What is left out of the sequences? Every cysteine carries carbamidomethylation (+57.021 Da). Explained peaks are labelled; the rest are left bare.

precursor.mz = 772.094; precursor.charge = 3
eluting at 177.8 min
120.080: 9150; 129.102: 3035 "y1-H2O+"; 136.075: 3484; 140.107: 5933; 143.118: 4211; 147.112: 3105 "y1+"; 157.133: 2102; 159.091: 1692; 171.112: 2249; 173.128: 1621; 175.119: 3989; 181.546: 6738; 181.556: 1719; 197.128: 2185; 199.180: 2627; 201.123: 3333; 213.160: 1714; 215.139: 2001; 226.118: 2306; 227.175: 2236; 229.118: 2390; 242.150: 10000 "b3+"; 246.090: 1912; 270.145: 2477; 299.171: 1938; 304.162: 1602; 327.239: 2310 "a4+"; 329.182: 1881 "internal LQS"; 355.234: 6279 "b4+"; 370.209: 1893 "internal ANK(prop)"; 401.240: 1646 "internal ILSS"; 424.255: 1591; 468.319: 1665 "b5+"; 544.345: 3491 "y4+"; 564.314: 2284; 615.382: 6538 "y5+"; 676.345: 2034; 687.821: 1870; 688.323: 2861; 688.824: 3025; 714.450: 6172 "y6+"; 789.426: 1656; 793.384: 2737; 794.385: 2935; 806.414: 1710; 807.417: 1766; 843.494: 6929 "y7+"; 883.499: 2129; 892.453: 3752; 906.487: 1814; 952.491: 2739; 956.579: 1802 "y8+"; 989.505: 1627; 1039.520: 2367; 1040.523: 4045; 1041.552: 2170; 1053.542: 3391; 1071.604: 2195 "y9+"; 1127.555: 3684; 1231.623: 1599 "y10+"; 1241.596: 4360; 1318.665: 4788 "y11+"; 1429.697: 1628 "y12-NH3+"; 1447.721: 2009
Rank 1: GAIILSSLLQSCDLEVANK(prop)VK (0.90)
Modified residues: propionylation on K19
Molecular formula: C101H176N26O33S
Calculated mass: 2313.2614 Da
Bond coverage: 12 of 20
Protein: Pumilio homolog 3 (PUM3, Q15397)
Species: Homo sapiens

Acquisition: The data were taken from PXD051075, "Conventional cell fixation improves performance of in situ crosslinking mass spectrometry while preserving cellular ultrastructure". Organisms in this study: Escherichia coli and Homo sapiens. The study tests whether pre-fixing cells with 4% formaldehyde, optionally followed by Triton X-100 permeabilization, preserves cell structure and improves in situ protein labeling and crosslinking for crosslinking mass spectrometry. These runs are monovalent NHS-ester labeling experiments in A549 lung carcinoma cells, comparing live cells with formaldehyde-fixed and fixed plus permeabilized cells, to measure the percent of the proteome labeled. Cleavage enzyme: trypsin. Tandem mass spectra were obtained on Orbitrap Eclipse by means of HCD fragmentation.